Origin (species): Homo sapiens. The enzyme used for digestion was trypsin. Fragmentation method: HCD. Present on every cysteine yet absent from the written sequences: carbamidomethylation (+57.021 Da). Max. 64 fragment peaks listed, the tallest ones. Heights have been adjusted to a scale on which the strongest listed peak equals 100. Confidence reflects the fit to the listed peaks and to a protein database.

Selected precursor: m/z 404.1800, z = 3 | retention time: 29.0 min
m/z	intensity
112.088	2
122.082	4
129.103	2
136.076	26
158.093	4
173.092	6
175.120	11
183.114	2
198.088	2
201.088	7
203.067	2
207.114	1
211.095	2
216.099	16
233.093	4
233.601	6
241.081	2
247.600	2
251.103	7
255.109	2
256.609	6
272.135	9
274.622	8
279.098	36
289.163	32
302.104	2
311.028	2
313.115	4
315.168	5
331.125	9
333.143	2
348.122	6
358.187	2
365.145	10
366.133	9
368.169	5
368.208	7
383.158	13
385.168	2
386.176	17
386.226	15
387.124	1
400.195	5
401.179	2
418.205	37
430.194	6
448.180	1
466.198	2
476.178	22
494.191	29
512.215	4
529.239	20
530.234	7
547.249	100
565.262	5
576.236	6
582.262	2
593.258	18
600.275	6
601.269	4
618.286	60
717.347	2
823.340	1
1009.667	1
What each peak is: 175.120: y1; 289.163: y2; 418.205: y3; 547.249: y4; 618.286: y5; 279.098: b2; 366.133: b3; 494.191: b4; 593.258: b5; 158.093: y1-NH3; 272.135: y2-NH3; 400.195: y3-H2O; 401.179: y3-NH3; 529.239: y4-H2O; 600.275: y5-H2O; 348.122: b3-H2O; 476.178: b4-H2O; 576.236: b5-NH3; 251.103: a2; 466.198: a4; 565.262: a5; 173.092: int. AE-CO; 198.088: int. SQ-H2O; 201.088: int. AE; 203.067: int. DS; 216.099: int. SQ; 313.115: int. DSQ-H2O; 315.168: int. SQV; 331.125: int. DSQ; 430.194: int. DSQV; 112.088: immonium R-NH3; 136.076: immonium Y
Interpretation: YDSQVAEENR
Probability: 0.90
Mods: none | Elemental formula: C49H75N15O21 | From protein: mRNA-capping enzyme (RNGTT, O60942) | Organism: Homo sapiens | Stretches of unproven order: Y1-D2